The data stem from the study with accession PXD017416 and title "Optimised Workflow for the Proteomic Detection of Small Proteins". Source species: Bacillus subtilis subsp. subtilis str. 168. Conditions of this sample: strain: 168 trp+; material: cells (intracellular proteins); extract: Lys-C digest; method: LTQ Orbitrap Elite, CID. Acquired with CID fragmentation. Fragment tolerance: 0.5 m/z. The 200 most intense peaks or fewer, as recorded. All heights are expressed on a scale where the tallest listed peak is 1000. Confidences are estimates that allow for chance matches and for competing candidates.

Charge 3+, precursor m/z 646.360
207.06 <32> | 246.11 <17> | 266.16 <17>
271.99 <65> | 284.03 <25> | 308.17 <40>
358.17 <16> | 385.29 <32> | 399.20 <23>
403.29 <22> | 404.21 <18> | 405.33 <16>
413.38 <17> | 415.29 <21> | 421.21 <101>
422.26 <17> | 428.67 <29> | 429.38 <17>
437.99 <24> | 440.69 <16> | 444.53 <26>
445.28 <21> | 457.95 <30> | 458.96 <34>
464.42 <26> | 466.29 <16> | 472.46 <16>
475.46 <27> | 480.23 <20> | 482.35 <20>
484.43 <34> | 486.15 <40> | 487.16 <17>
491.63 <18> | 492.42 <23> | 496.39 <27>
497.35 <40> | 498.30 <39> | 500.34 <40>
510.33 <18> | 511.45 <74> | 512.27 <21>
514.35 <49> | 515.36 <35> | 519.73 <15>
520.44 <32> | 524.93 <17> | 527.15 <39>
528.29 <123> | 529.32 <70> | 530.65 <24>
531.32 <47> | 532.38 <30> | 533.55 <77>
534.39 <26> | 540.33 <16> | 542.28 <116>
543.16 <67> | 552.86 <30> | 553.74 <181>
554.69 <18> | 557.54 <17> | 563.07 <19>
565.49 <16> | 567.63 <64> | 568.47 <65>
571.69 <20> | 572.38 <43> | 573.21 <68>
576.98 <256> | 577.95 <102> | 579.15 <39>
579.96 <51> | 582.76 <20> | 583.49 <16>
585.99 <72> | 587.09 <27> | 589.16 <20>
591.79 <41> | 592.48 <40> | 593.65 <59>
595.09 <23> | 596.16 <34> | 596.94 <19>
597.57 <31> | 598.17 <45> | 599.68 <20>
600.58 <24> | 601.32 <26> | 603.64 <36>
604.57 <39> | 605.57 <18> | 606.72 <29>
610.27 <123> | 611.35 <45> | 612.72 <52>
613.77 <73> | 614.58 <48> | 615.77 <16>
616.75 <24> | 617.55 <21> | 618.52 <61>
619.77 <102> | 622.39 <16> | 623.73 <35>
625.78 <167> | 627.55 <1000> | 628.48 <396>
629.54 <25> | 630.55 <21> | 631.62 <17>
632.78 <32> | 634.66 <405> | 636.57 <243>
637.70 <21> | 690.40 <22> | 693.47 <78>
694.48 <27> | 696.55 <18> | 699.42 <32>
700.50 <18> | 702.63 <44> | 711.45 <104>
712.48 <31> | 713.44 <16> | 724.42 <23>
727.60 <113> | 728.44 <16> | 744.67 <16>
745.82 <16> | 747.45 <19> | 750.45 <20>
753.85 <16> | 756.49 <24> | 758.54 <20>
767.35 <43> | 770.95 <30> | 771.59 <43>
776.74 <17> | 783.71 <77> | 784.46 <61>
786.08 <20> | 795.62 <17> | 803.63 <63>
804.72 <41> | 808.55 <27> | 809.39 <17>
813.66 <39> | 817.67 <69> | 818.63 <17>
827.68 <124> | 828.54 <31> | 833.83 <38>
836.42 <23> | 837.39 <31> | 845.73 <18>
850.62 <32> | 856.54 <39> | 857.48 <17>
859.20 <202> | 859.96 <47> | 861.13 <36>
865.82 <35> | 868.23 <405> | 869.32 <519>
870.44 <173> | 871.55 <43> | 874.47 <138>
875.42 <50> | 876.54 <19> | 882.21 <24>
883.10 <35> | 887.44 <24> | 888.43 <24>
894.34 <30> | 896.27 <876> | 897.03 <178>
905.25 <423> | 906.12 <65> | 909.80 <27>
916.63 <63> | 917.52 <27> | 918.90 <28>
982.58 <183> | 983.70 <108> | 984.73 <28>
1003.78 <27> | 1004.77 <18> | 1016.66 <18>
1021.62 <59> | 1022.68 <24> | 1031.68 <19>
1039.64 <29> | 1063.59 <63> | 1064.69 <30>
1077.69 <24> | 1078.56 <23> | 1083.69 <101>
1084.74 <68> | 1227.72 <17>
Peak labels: 896.27 = b15^2, 868.23 = y14^2, 859.20 = y14-H2O^2, 874.47 = y7, 827.68 = b14^2, 610.27 = y5, 711.45 = y6, 1063.59 = b9, 1021.62 = y8, 875.42 = y7+i, 611.35 = y5+i, 712.48 = y6+i, 1064.69 = b9+i, 1022.68 = y8+i, 690.40 = b6
Top candidate: TTTTERILFYTGRIHK (99%)
Elemental formula: C87H141N25O25
Backbone bonds with an ion: 8 of 15